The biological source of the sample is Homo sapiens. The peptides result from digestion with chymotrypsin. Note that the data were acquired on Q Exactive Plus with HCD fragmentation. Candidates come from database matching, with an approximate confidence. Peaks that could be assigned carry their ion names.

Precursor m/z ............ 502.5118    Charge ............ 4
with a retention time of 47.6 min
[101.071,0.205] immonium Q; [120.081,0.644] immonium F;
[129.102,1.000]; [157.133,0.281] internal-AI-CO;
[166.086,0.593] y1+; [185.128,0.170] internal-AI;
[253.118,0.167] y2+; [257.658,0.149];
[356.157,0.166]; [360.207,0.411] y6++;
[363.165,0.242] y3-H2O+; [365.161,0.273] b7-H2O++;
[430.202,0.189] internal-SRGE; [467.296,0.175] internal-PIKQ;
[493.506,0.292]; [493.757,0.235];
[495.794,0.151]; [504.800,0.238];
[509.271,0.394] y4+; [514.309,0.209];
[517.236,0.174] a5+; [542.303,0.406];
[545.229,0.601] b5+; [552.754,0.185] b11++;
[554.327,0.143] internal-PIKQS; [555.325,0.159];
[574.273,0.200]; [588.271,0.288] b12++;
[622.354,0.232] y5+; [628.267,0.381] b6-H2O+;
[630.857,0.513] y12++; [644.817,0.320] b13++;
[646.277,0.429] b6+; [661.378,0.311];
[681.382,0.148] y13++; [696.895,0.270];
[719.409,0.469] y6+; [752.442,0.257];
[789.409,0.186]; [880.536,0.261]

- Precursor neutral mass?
  2006.018 Da, from (m/z − 1.00728) × 4.

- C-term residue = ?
  Phenylalanine, written F.

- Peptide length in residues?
  A total of 19 residues.

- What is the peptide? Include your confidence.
  DSRGETTGSGRAIPIKQSF
P(correct): 99%

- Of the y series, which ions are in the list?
  y1, y2, y4, y5, y6, y12 and y13.

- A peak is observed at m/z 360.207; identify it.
  The peak at m/z 360.207 belongs to y6++, i.e. the last 6 residues (PIKQSF), charge 2+.

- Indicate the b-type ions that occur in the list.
  b5, b6, b11, b12 and b13.

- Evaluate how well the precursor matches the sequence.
  The mass error is 0.0 ppm, as the calculated m/z is 502.5118.